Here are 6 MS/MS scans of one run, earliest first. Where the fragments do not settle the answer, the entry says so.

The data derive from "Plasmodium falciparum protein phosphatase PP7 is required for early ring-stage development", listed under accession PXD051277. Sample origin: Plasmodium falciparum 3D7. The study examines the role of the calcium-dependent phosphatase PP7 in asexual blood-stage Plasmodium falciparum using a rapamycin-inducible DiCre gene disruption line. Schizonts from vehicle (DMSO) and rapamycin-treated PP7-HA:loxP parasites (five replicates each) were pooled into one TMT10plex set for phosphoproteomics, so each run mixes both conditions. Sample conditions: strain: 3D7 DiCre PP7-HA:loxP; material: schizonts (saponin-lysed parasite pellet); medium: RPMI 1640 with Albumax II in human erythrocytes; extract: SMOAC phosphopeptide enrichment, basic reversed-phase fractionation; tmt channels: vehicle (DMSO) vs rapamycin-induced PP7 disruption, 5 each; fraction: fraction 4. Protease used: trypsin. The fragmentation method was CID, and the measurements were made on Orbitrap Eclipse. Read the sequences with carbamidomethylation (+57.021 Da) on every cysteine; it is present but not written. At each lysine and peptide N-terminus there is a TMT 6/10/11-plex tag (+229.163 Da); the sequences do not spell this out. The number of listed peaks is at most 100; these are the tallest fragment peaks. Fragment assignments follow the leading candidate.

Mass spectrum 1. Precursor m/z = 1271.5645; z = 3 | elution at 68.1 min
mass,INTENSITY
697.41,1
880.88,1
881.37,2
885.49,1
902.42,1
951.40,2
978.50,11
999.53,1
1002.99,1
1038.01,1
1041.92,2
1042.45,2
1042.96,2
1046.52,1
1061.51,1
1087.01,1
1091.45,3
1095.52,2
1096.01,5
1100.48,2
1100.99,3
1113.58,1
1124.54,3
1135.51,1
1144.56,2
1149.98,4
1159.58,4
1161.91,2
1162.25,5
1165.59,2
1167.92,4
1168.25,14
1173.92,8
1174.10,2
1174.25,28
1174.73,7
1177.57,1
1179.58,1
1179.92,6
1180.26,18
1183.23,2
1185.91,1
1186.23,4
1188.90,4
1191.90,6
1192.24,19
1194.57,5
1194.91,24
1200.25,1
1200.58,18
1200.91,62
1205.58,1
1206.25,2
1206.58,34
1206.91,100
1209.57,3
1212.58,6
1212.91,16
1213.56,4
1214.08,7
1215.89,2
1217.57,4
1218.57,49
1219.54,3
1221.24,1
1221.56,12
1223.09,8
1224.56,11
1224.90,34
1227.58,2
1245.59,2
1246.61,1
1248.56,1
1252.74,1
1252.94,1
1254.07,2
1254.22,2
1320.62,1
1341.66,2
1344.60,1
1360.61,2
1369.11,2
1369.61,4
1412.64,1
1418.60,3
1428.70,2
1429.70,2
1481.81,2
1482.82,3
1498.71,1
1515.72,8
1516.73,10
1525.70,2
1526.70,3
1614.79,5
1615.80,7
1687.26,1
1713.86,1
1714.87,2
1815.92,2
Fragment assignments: [(697.41, "y4"), (885.49, "y6 +TS"), (999.53, "y7 +N"), (1113.58, "y8 +N"), (1341.66, "y11 +GGN"), (1428.70, "y12 +S"), (1515.72, "y13 +S"), (1614.79, "y14 +V"), (1713.86, "y15 +V"), (1095.52, "y19²⁺"), (978.50, "b6"), (880.88, "b12²⁺"), (1498.71, "y13-NH3"), (1046.52, "y19-H3PO4²⁺"), (1369.11, "y24-H3PO4²⁺"), (1144.56, "b8-H3PO4"), (1525.70, "b11-H3PO4"), (881.37, "b12²⁺ 13C"), (1096.01, "y19²⁺ 13C"), (1369.61, "y24-H3PO4²⁺ 13C"), (1429.70, "y12 13C"), (1516.73, "y13 13C"), (1526.70, "b11-H3PO4 13C"), (1615.80, "y14 13C"), (1714.87, "y15 13C")]
Best hit: NSYNNRPS[Phospho]TS[Phospho]IHS[Phospho]ATVVSSGGNNNTSSSFK
Chance of being right: 35%
Alternatives: NSYNNRPS[Phospho]T[Phospho]SIHS[Phospho]ATVVSSGGNNNTSSSFK - 20%; NSYNNRPST[Phospho]S[Phospho]IHS[Phospho]ATVVSSGGNNNTSSSFK - 15%; NSYNNRPS[Phospho]T[Phospho]SIHSAT[Phospho]VVSSGGNNNTSSSFK - 10%; none of these - 20%
Same sequence; the site is what is uncertain.
Protein's organism: Plasmodium falciparum

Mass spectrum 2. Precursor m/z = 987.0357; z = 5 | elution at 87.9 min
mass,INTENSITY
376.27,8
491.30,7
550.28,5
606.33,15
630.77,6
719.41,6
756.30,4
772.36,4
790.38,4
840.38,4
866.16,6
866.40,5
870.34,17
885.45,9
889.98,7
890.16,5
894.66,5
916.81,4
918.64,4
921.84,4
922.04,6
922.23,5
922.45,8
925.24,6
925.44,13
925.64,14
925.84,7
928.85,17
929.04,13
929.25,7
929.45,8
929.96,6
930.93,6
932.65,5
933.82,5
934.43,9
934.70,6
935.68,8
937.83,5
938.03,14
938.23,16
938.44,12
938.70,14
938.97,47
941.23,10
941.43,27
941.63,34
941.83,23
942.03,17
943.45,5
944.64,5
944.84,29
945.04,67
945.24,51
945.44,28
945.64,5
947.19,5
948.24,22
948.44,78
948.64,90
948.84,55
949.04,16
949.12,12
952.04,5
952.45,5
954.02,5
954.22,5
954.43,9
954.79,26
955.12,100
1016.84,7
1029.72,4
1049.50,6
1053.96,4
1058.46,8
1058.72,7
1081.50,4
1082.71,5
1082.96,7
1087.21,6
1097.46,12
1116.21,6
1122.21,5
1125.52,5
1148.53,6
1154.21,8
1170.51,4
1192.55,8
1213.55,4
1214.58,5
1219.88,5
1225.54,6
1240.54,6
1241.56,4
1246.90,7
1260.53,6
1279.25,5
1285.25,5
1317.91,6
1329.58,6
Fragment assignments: [(376.27, "y1 +K"), (491.30, "y2 +D"), (606.33, "y3 +D"), (719.41, "y4 +I"), (550.28, "y7²⁺ +EHN"), (756.30, "b4"), (870.34, "b5 +N"), (1097.46, "b7 +IN"), (1260.53, "b8 +Y"), (772.36, "b5-H3PO4"), (885.45, "b6-H3PO4")]
Best hit: TS[Phospho]EENINYNS[Phospho]NNSNENS[Phospho]VQDKKS[Phospho]VEEHNIDDK
Chance of being right: 30%
Alternatives: TS[Phospho]EENINYNSNNS[Phospho]NENS[Phospho]VQDKKS[Phospho]VEEHNIDDK - 20%; TS[Phospho]EENINYNS[Phospho]NNS[Phospho]NENS[Phospho]VQDKKSVEEHNIDDK - 15%; TS[Phospho]EENINYNS[Phospho]NNS[Phospho]NENSVQDKKS[Phospho]VEEHNIDDK - 10%; none of these - 25%
Same sequence; the site is what is uncertain.

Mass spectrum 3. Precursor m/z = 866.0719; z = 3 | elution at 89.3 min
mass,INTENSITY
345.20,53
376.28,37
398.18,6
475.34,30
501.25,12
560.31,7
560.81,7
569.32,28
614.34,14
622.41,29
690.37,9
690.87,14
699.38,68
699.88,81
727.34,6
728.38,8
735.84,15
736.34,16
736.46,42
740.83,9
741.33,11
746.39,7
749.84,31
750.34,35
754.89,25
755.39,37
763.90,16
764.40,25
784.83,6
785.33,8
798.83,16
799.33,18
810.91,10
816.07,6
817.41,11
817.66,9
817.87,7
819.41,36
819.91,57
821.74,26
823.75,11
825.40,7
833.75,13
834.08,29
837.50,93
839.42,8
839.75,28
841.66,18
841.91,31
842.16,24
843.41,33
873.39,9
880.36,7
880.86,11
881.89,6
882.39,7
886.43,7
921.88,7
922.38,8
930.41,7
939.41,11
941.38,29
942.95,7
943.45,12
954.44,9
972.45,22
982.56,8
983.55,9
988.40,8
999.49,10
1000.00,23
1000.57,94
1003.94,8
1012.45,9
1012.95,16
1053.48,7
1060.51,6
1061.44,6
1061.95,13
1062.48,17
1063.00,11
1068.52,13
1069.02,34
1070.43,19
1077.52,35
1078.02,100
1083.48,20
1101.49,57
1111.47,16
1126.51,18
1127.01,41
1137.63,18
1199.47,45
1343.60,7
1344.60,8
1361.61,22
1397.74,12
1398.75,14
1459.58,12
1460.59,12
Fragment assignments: [(376.28, "y1 +K"), (475.34, "y2 +V"), (622.41, "y3 +F"), (736.46, "y4 +N"), (837.50, "y5 +T"), (1000.57, "y6 +Y"), (1137.63, "y7 +H"), (569.32, "y7²⁺"), (1397.74, "y9 +PY"), (699.38, "y9²⁺"), (763.90, "y10²⁺ +E"), (942.95, "y13²⁺ +NDE"), (999.49, "y14²⁺ +I"), (1126.51, "y16²⁺ +S[Phospho]S"), (345.20, "b1 +N[Deamidated]"), (941.38, "b6"), (1070.43, "b7 +E"), (1199.47, "b8 +E"), (1459.58, "b10 +PY"), (798.83, "b11²⁺ +H"), (880.36, "b12²⁺ +Y"), (1061.44, "b15²⁺ +TNF"), (982.56, "y6-H2O"), (560.31, "y7-H2O²⁺"), (690.37, "y9-H2O²⁺"), (690.87, "y9-NH3²⁺"), (754.89, "y10-H2O²⁺"), (819.41, "y11-H2O²⁺"), (1077.52, "y16-H3PO4²⁺"), (501.25, "b3-H3PO4"), (614.34, "b4-H3PO4"), (728.38, "b5-H3PO4"), (843.41, "b6-H3PO4"), (972.45, "b7-H3PO4"), (1101.49, "b8-H3PO4"), (1361.61, "b10-H3PO4"), (749.84, "b11-H3PO4²⁺"), (881.89, "b13-H3PO4²⁺"), (921.88, "b13-H2O²⁺"), (1012.45, "b15-H3PO4²⁺"), (398.18, "internal PYH"), (560.81, "y7-H2O²⁺ 13C"), (699.88, "y9²⁺ 13C"), (750.34, "b11-H3PO4²⁺ 13C"), (755.39, "y10-H2O²⁺ 13C"), (764.40, "y10²⁺ 13C"), (799.33, "b11²⁺ 13C"), (819.91, "y11-H2O²⁺ 13C"), (880.86, "b12²⁺ 13C"), (882.39, "b13-H3PO4²⁺ 13C"), (922.38, "b13-H2O²⁺ 13C"), (943.45, "y13²⁺ 13C"), (1000.00, "y14²⁺ 13C"), (1012.95, "b15-H3PO4²⁺ 13C"), (1061.95, "b15²⁺ 13C"), (1127.01, "y16²⁺ 13C"), (1398.75, "y9 13C"), (1460.59, "b10 13C")]
Best hit: N[Deamidated]S[Phospho]SINDEEPYHYTNFVK
Chance of being right: 90%
Protein's organism: Plasmodium falciparum

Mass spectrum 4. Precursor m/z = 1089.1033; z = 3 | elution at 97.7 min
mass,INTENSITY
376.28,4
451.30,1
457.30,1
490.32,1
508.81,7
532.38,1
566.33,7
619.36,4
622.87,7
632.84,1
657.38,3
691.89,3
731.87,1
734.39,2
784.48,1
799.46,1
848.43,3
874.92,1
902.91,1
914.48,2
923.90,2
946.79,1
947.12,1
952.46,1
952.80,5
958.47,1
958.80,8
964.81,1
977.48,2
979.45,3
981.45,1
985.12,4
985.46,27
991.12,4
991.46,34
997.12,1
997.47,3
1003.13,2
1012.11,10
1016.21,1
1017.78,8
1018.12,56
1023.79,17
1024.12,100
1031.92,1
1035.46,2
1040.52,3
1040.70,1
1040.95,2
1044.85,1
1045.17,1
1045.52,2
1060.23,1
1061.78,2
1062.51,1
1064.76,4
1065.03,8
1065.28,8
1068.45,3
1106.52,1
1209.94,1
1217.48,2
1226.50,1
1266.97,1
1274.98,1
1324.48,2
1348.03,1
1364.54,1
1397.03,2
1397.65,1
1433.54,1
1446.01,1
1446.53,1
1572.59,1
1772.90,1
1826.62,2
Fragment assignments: [(376.28, "y1 +K"), (490.32, "y2 +N"), (619.36, "y3 +E"), (734.39, "y4 +D"), (848.43, "y5 +N"), (977.48, "y6 +E"), (1106.52, "y7 +E"), (1433.54, "y9 +S[Phospho]C"), (457.30, "b2 +IN"), (451.30, "b4²⁺ +SK"), (508.81, "b5²⁺ +D"), (566.33, "b6²⁺ +D"), (622.87, "b7²⁺ +I"), (657.38, "b8-H3PO4²⁺"), (1217.48, "b16-H3PO4²⁺"), (1274.98, "b17-H3PO4²⁺")]
Best hit: INSKDDIS[Phospho]S[Phospho]SS[Phospho]S[Phospho]CEENDENK
Chance of being right: 30%
Alternatives: INSKDDIS[Phospho]SS[Phospho]S[Phospho]S[Phospho]CEENDENK - 25%; INSKDDIS[Phospho]S[Phospho]S[Phospho]SS[Phospho]CEENDENK - 20%; INSKDDIS[Phospho]S[Phospho]S[Phospho]S[Phospho]SCEENDENK - 10%; none of these - 15%
Same sequence; the site is what is uncertain.
Protein's organism: Plasmodium falciparum

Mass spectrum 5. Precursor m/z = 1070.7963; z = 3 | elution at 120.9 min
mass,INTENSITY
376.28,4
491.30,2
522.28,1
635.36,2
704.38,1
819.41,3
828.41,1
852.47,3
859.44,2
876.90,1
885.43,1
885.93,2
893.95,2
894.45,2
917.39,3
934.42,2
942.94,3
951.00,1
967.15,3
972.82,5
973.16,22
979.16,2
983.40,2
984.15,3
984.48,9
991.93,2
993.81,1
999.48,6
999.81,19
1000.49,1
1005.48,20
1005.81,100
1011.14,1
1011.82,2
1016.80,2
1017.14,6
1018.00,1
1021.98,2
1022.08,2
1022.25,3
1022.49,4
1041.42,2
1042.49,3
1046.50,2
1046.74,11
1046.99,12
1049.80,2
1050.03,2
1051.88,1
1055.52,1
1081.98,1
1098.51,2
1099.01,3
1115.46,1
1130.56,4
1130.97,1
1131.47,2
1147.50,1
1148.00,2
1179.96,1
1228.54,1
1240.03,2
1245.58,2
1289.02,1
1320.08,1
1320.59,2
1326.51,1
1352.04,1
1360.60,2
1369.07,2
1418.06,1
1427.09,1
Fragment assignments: [(376.28, "y1 +K"), (491.30, "y2 +D"), (852.47, "y5 +M[Oxidation]TI"), (1130.56, "y7 +YD"), (1245.58, "y8 +D"), (859.44, "y10²⁺ +KD"), (942.94, "y11²⁺ +S[Phospho]"), (999.48, "y12²⁺ +L"), (1147.50, "y14²⁺ +S[Phospho]E"), (522.28, "b2 +EY"), (635.36, "b3 +L"), (917.39, "b5 +S[Phospho]D"), (1326.51, "b8 +S[Phospho]EL"), (983.40, "b11²⁺ +S[Phospho]KD"), (1179.96, "b14²⁺ +DYD"), (1418.06, "b18²⁺"), (893.95, "y11-H3PO4²⁺"), (1098.51, "y14-H3PO4²⁺"), (704.38, "b4-H3PO4"), (819.41, "b5-H3PO4"), (1115.46, "b7-H3PO4"), (1228.54, "b8-H3PO4"), (876.90, "b10-H3PO4²⁺"), (934.42, "b11-H3PO4²⁺"), (991.93, "b12-H3PO4²⁺"), (1130.97, "b14-H3PO4²⁺"), (1352.04, "b17-NH3²⁺"), (1369.07, "b18-H3PO4²⁺"), (894.45, "y11-H3PO4²⁺ 13C"), (1099.01, "y14-H3PO4²⁺ 13C"), (1131.47, "b14-H3PO4²⁺ 13C"), (1148.00, "y14²⁺ 13C")]
Best hit: EYLS[Phospho]DS[Phospho]ELS[Phospho]KDDYDM[Oxidation]TIDK
Chance of being right: 98%
Protein's organism: Plasmodium falciparum

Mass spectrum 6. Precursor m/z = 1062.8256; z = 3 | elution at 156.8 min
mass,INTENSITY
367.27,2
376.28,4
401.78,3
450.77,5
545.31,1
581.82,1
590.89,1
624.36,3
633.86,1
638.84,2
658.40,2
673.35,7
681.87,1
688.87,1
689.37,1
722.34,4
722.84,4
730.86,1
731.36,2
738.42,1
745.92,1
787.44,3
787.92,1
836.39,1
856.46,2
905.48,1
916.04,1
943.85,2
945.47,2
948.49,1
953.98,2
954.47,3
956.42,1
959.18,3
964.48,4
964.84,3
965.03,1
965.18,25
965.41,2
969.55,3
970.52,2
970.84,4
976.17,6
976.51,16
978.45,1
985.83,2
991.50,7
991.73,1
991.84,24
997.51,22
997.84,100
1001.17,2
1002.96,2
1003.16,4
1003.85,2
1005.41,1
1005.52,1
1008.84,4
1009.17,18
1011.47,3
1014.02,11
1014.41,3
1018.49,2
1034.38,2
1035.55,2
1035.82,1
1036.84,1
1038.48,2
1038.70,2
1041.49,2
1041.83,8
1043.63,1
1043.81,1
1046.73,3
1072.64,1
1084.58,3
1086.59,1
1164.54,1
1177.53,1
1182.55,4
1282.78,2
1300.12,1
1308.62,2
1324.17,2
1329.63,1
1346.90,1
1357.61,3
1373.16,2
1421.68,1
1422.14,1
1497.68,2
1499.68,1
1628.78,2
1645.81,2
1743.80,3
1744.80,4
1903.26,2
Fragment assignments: [(376.28, "y1 +K"), (367.27, "y2²⁺ +K"), (450.77, "y3²⁺ +S[Phospho]"), (581.82, "y5²⁺ +FD"), (638.84, "y6²⁺ +N"), (722.34, "y7²⁺ +S[Phospho]"), (836.39, "y9²⁺ +LD"), (1002.96, "y12²⁺ +M[Oxidation]SV"), (545.31, "b3 +DSL"), (658.40, "b4 +L"), (787.44, "b5 +E"), (1182.55, "b8 +S[Phospho]ID"), (1628.78, "b12"), (1743.80, "b13 +D"), (401.78, "y3-H3PO4²⁺"), (673.35, "y7-H3PO4²⁺"), (730.86, "y8-H3PO4²⁺"), (953.98, "y12-H3PO4²⁺"), (856.46, "b6-H3PO4"), (969.55, "b7-H3PO4"), (1084.58, "b8-H3PO4"), (1164.54, "b8-H2O"), (1497.68, "b11-H2O"), (1645.81, "b13-H3PO4"), (1041.49, "prec-CH4SO³⁺"), (722.84, "y7²⁺ 13C"), (731.36, "y8-H3PO4²⁺ 13C"), (954.47, "y12-H3PO4²⁺ 13C"), (1744.80, "b13 13C")]
Best hit: DSLLES[Phospho]IDM[Oxidation]SVLDS[Phospho]NFDS[Phospho]KK
Chance of being right: 50%
Alternatives: DSILES[Phospho]IDM[Oxidation]SVLDS[Phospho]NFDS[Phospho]KK - 50%
These differ only by I and L, which have the same mass.